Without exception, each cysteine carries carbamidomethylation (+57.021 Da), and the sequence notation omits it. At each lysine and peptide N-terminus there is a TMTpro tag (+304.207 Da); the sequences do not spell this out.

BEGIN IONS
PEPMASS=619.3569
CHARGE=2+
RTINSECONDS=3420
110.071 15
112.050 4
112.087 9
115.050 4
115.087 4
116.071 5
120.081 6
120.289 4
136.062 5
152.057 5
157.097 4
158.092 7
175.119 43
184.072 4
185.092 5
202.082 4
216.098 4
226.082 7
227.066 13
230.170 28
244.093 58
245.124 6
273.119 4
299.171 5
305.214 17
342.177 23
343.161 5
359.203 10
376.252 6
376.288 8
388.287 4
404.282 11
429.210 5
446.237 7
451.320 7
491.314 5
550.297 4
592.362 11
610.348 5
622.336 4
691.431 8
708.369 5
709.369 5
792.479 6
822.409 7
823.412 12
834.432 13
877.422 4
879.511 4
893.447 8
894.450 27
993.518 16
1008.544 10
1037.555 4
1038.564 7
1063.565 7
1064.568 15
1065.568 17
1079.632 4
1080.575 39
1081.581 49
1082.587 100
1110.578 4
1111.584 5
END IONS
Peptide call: VSTVTSPSR (0.99)
PTMs: only the fixed ones
Chemical formula: C46[13C]7H93N13[15N]2O18
Error: -0.5 ppm
Intensity explained: 26%
Bond coverage: 7 of 8
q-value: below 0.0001
Precursor neutral mass: 1236.699 Da
Order not shown by the fragments: P7-S8
Explained peaks:
112.087: imm. R-NH3
158.092: y1-NH3
175.119: y1
245.124: y2-NH3
305.214: cleaved tag
342.177: y3-NH3
359.203: y3
376.288: a1
404.282: b1
429.210: y4-NH3
446.237: y4
491.314: b2
592.362: b3
610.348: precursor-H2O(2+)
691.431: b4
792.479: b5
834.432: y8
879.511: b6

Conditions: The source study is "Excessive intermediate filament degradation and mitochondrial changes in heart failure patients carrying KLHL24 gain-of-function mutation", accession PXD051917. Species: Homo sapiens. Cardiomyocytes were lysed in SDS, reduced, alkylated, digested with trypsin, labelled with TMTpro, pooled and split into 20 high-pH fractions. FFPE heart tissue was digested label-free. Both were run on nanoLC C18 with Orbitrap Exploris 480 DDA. The proteins were cleaved with trypsin. The fragmentation method was HCD, and the measurements were made on Orbitrap Exploris 480.